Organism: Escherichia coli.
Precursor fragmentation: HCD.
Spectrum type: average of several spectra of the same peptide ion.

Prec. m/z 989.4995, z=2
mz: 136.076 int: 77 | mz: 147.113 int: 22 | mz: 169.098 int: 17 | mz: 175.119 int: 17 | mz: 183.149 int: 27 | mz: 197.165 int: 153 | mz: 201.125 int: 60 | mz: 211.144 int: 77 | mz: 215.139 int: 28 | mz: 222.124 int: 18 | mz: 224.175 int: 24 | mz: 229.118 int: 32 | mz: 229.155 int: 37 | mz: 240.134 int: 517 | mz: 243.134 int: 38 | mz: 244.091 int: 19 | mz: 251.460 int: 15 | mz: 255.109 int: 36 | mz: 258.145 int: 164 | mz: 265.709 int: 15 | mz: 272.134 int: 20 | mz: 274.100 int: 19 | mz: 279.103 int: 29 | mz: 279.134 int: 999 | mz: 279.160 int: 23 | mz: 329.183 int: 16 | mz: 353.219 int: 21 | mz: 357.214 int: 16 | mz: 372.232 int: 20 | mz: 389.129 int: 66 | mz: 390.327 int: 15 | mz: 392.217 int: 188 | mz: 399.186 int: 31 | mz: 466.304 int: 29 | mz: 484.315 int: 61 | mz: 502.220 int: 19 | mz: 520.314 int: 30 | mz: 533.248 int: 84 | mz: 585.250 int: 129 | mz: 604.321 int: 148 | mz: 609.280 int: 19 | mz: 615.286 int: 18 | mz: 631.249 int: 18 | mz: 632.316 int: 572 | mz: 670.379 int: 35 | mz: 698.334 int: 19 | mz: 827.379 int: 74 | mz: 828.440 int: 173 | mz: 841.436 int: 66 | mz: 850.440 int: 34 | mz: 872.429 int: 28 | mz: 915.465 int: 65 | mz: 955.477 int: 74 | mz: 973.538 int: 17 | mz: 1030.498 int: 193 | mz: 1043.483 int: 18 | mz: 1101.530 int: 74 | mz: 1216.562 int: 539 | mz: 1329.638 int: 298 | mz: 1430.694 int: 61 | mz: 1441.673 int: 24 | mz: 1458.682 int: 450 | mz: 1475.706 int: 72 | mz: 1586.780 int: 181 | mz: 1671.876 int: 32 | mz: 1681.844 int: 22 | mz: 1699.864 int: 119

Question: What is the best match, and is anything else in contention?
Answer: DRFNVPVSDADIEKLPY - confident, 99%

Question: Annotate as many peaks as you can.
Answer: y2 (279.134); b5 (632.316); b11 (1216.562); int(EK-H2O) (240.134); b13 (1458.682); b12 (1329.638); b9 (1030.498); y3 (392.217); b14 (1586.780); b7 (828.440); int(EK) (258.145); a5 (604.321); int(PVSDAD) (585.250); b15 (1699.864); b4 (533.248); immonium Y (136.076); int(LP) (211.144); b10 (1101.530); b15-H2O++ (841.436); int(SDAD) (389.129); b8 (915.465); a13 (1430.694); int(IEKL) (484.315); int(DI-CO) (201.125); int(IE) (243.134); b2-NH3 (255.109); b15++ (850.440); int(DI) (229.118); a15 (1671.876); int(PVSD) (399.186); y4 (520.314); int(IE-CO) (215.139); int(LP-CO) (183.149); b13-NH3 (1441.673); b15-H2O (1681.844); b2 (272.134); int(SDA) (274.100); b5-NH3 (615.286)